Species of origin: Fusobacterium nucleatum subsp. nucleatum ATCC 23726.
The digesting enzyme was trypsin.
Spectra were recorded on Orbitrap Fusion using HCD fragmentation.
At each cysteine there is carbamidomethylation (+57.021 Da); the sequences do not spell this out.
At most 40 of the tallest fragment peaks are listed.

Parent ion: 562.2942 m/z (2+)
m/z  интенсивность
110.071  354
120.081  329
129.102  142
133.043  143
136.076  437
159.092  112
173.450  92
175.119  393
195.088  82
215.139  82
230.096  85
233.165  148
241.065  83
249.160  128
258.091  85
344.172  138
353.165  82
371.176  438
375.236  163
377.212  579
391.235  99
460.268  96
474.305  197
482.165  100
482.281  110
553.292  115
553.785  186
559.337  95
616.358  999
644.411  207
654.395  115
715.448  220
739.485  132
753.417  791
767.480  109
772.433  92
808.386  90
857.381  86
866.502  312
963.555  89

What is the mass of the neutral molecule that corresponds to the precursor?
Mass (neutral) 1122.574 Da, computed as (m/z − 1.00728) × 2.

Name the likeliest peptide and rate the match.
  CPLHGVVWR: 99%

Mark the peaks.
  175.119 y1
  460.268 y3
  559.337 y4
  616.358 y5
  753.417 y6
  377.212 y6²⁺
  866.502 y7
  963.555 y8
  482.281 y8²⁺
  258.091 b2
  371.176 b3
  344.172 y2-NH3
  353.165 b3-H2O
  133.043 a1
  230.096 a2
  553.292 precursor-H2O²⁺
  553.785 precursor-NH3²⁺
  195.088 internal HG
  110.071 imm(H)
  159.092 imm(W)

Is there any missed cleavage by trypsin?
Zero missed sites.

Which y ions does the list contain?
y1, y3, y4, y5, y6, y7 and y8.

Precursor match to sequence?
With a calculated m/z of 562.2951, the error comes to -1.6 ppm.

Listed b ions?
b2 and b3.